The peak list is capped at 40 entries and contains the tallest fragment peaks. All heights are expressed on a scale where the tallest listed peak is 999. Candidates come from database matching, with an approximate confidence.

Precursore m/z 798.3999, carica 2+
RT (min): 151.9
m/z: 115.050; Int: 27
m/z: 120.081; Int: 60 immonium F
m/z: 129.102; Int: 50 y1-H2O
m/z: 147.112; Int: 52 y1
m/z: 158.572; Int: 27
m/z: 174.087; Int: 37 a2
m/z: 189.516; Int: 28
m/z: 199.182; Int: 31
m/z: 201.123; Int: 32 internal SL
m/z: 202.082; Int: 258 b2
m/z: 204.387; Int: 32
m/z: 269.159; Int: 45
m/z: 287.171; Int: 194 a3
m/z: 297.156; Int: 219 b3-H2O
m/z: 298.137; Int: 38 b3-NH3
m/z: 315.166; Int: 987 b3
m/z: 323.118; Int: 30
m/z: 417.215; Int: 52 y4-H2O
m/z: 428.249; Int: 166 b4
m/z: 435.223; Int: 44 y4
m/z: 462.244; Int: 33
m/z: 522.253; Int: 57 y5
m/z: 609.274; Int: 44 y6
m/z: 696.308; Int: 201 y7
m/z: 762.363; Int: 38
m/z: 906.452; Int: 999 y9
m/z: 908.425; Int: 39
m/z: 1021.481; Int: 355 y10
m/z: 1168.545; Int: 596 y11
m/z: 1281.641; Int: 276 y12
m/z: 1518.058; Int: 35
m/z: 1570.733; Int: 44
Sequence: NSLLFDPLSSSSSNK
Assignment confidence: 0.99
Monoisotopic mass: 1594.7839 Da
Precursor error: +0.9 ppm
Bonds covered: 10 of 14
Observed mass: 1594.785 Da
Stretches of unproven order: N1-S2, P7-L8, S12-N14

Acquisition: Species: Homo sapiens. Recorded for this sample: method: Q Exactive, LC-MS/MS. Dissociation method: HCD.